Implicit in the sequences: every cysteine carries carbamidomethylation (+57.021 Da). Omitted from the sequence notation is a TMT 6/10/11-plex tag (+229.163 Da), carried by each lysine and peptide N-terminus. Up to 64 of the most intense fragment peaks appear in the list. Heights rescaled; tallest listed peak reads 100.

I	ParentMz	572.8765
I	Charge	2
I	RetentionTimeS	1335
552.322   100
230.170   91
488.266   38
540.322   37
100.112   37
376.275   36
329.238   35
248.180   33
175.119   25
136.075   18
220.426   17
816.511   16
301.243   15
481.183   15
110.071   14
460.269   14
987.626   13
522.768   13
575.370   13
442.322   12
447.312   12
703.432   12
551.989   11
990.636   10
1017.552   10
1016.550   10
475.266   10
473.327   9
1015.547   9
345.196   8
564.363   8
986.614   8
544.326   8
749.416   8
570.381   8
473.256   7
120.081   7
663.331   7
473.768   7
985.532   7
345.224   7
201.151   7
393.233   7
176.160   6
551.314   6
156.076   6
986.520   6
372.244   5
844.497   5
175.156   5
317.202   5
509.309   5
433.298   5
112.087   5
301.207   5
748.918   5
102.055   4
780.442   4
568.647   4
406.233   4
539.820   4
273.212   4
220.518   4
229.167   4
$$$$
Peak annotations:
ion	m/z
y1 +K	376.275
y2 +A	447.312
y3 +Q	575.370
y5 +AG	703.432
y6 +L	816.511
b1 +V	329.238
b2 +L	442.322
b4 +AG	570.381
a1	301.243
p-17^2	564.363
cleaved tag	230.170
Candidate: VLAGQAK
How sure: strong, 95%
Mods: only the fixed ones
Formula: C46[13C]8H95N11[15N]2O13
Mass error: +0.3 ppm
Explained intensity: 29%
Bonds covered: 5 of 6
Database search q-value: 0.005
Protein's organism: Oceanidesulfovibrio marinus
Precursor neutral mass: 1143.738 Da
Termini: one end was not made by the enzyme
Stretches of unproven order: A3-G4

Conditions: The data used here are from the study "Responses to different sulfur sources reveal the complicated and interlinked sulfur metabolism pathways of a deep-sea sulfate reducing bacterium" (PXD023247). organism=Oceanidesulfovibrio marinus. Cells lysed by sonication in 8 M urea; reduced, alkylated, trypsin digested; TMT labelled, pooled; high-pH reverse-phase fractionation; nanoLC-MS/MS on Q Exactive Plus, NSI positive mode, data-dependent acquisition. Recorded for this sample: run type: fraction series; strain: CS1; material: cells. Protease: trypsin. Fragmentation by HCD; spectra measured on Q Exactive Plus.